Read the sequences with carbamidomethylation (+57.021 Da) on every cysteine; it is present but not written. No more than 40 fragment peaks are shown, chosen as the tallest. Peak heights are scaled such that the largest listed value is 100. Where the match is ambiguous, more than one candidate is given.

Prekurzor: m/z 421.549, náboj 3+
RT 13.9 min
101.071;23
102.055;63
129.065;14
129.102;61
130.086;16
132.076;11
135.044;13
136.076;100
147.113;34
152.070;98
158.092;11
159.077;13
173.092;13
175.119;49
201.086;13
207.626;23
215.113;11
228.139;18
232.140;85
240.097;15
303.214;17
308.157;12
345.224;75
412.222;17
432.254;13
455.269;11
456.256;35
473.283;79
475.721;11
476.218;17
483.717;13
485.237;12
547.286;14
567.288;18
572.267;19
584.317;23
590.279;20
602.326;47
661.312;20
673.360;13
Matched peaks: y1 = 175.12 | y2 = 232.14 | y3 = 345.22 | y4 = 473.28 | y5 = 602.33 | y6 = 673.36 | b6 = 590.28 | b7 = 661.31 | y1-NH3 = 158.09 | y2-NH3 = 215.11 | y4-H2O = 455.27 | y4-NH3 = 456.26 | y5-H2O = 584.32 | b5-H2O = 485.24 | b6-H2O = 572.27 | internal SA = 159.08 | internal AE-CO = 173.09 | internal AE = 201.09 | Imm-Q = 101.07 | Imm-E = 102.06
Top candidate: SKGETSAEQIGR - very strong, 98%
Elemental formula: C50H87N17O21
Calculated mass: 1261.6262 Da
Matched intensity: 54%
Neutral mass: 1261.625 Da

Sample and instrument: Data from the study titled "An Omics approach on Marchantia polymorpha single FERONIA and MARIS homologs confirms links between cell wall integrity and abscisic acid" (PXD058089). The sample was taken from Marchantia polymorpha. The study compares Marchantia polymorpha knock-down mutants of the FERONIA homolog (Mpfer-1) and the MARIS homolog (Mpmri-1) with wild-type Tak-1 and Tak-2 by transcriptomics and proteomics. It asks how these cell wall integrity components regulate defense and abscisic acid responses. The sample: run type: fraction series; material: thallus with rhizoids; pooled conditions: Tak-1, Tak-2, Mpfer-1, Mpmri-1; extract: strong cation exchange fractionation; fraction: SCX fraction 7. Protein cleavage by trypsin. Recorded with HCD fragmentation (instrument: Q Exactive Plus).